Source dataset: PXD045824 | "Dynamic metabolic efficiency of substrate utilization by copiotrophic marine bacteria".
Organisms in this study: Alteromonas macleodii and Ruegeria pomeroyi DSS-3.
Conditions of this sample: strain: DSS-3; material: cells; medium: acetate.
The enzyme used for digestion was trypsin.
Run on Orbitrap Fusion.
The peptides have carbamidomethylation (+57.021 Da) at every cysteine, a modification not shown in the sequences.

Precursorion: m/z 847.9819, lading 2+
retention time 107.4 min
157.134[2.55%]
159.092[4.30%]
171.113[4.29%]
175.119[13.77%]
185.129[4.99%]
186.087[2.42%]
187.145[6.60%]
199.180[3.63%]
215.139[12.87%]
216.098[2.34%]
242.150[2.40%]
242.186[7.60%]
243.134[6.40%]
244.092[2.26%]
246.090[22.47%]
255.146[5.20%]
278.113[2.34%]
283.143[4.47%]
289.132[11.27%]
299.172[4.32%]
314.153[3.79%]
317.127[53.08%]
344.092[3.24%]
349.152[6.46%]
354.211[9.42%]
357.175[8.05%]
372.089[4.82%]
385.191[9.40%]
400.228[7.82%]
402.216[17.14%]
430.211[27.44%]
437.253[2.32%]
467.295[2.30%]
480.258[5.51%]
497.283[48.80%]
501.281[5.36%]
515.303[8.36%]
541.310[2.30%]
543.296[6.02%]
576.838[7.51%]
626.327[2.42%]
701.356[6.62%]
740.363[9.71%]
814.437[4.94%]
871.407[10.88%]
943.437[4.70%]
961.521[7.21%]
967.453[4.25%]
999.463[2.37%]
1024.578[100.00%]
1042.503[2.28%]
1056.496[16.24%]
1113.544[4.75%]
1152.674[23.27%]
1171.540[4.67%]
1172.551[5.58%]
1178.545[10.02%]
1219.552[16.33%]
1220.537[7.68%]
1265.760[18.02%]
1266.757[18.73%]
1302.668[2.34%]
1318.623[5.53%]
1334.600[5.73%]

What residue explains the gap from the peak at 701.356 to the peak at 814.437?
Between the peaks lies a gap of 113.081, matching leucine or isoleucine (L/I), for which the residue mass is 113.084.

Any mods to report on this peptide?
No, none.

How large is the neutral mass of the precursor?
That works out to 1693.949 Da: (m/z − 1.00728) × 2.

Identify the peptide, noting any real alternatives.
GGMAILKPLLAETGAPR [99%]

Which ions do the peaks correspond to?
157.13: internal-AI-28
175.12: y1
185.13: internal-AI
242.19: internal-LK
246.09: b3
255.15: y2-17
289.13: a4
317.13: b4
400.23: y4
402.22: a5
430.21: b5
501.28: y5
515.30: a6
543.30: b6
576.84: y11^2+
701.36: y7
814.44: y8
1024.58: y10
1152.67: y11
1265.76: y12
1266.76: y12 M+1
Likely interfering peptide: LENLEESQVALVYGQMNEPPGAR [z=3] - b2 243.13, b3 357.18, y5 497.28, y6 626.33, y7 740.36, y8 871.41, b8 943.44, y9 999.46, b9 1042.50, b10 1113.54, y11 1219.55, y12 1318.62